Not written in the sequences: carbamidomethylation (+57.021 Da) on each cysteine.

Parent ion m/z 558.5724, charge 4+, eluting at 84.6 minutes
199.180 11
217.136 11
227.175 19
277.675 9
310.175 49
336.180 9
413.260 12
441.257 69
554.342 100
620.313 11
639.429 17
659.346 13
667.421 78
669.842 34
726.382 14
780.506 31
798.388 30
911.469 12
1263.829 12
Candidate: RGQVLILLVEQALHVHDYK
Confidence: confident
Modified residues: none; Molecular formula: C102H167N29O27; Calculated monoisotopic mass: 2230.2586 Da; Intensity explained: 92%; Bonds covered: 9 of 18; Organism: Mus musculus; Precursor neutral mass: 2230.260 Da; Residues whose order the peaks leave open: R1-V4, E10-A12, H14-D17, Y18-K19
Assignments:
199.180 internal-LI-CO
227.175 internal-LI
277.675 b5 2+
310.175 y2
413.260 a4
441.257 b4
554.342 b5
620.313 y10 2+
639.429 a6
667.421 b6
669.842 y11 2+
726.382 y12 2+
780.506 b7
798.388 y6
911.469 y7

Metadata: organism=Mus musculus. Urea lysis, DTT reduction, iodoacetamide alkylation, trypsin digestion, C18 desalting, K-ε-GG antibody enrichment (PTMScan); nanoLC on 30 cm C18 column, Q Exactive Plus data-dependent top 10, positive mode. Conditions of this sample: material: macrophages; treatment: interleukin-4; extract: K-ε-GG ubiquitin remnant peptide enrichment. The digesting enzyme was trypsin. Precursors were fragmented using HCD.